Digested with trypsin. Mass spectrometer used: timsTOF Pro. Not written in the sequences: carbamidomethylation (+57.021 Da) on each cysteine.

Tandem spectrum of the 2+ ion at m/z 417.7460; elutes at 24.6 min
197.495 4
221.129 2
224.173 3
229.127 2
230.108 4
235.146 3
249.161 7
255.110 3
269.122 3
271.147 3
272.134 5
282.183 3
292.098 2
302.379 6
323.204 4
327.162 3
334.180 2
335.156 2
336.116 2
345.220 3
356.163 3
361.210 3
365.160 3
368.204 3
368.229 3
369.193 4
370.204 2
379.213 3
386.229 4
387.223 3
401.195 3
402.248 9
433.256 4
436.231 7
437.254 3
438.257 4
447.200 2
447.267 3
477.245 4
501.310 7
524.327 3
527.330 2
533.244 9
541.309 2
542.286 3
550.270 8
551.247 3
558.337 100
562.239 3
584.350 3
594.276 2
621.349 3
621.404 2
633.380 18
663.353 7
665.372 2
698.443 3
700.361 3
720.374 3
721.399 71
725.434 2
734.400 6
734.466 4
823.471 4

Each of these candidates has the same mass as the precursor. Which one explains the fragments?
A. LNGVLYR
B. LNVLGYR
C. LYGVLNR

Option C. Count the b and y ions that match: 2 for A, 2 for B and 6 for C.

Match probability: 0.90
Explained peaks:
249.161 → a2
272.134 → y2-NH3
334.180 → b3
361.210 → y6(2+)
402.248 → y3
501.310 → y4
541.309 → y5-NH3
558.337 → y5
721.399 → y6